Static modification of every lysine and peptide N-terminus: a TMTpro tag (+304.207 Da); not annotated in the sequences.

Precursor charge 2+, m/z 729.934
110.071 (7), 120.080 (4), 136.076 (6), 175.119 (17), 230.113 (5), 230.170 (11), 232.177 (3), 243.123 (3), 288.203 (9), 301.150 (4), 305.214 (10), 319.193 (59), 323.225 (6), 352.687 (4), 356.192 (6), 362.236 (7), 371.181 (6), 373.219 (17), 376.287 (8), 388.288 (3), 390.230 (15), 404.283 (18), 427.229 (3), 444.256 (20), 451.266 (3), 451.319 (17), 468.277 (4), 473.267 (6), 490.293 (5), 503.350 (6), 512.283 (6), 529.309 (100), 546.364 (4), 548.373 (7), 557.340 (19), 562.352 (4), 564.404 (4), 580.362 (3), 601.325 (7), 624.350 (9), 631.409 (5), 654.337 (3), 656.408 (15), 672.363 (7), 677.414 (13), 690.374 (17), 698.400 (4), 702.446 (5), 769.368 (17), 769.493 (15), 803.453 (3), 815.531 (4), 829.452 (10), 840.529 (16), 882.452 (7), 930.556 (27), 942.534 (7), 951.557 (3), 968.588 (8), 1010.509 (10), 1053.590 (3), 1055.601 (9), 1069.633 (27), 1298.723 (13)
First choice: VVQALDPLGSR, 99%
Modified residues: only the fixed ones
Elemental formula: C58[13C]7H112N16[15N]2O19
Explained intensity: 29%
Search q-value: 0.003
Organism: Mus musculus
Interpreted peaks:
mz,ion
529.31,y5
930.56,b6
404.28,b1
175.12,y1
305.21,cleaved tag
376.29,a1
503.35,b2
512.28,y5-NH3
702.45,b4
631.41,b3
815.53,b5

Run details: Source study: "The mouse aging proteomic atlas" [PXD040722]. Sample species: Mus musculus. Sample details: strain: C57BL/6J; genotype: wild type; mixed in run: ages 6, 15, 24 and 30 months. Proteolysis was carried out with trypsin. Acquisition was done on Orbitrap Fusion Lumos.